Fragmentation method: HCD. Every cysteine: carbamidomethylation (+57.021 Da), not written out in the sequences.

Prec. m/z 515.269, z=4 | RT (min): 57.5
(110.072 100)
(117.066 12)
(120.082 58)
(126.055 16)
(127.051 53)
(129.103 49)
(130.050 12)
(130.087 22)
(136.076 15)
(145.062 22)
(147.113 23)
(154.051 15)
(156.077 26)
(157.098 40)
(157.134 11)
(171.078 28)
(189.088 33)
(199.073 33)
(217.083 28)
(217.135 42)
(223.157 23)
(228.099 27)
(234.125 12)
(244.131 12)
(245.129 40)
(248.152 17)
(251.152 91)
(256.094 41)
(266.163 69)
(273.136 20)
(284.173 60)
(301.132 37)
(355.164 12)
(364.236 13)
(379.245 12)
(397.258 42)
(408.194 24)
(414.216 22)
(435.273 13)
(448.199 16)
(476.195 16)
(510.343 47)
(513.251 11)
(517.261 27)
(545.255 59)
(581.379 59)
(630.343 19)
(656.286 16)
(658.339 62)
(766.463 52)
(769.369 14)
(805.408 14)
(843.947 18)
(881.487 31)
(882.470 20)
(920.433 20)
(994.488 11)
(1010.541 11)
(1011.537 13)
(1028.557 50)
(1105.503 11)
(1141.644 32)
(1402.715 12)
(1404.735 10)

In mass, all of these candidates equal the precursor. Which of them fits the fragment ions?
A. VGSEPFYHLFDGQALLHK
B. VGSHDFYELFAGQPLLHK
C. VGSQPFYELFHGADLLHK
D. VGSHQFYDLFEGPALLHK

Option: A; peptide: VGSEPFYHLFDGQALLHK.

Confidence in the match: firm
Labelled peaks: 110.072 (Imm-H), 120.082 (Imm-F), 129.103 (a2), 130.087 (y1-NH3), 136.076 (Imm-Y), 147.113 (y1), 157.098 (b2), 244.131 (b3), 266.163 (y2-H2O), 284.173 (y2), 355.164 (b4-H2O), 364.236 (internal LLH), 379.245 (y3-H2O), 397.258 (y3), 408.194 (internal PFY), 414.216 (internal YHL), 435.273 (internal ALLH), 448.199 (internal FYH), 510.343 (y4), 513.251 (internal HLFD), 545.255 (internal PFYH), 581.379 (y5), 658.339 (internal PFYHL), 766.463 (y7), 805.408 (internal PFYHLF), 881.487 (y8), 1010.541 (y9-H2O), 1011.537 (y9-NH3), 1028.557 (y9), 1141.644 (y10)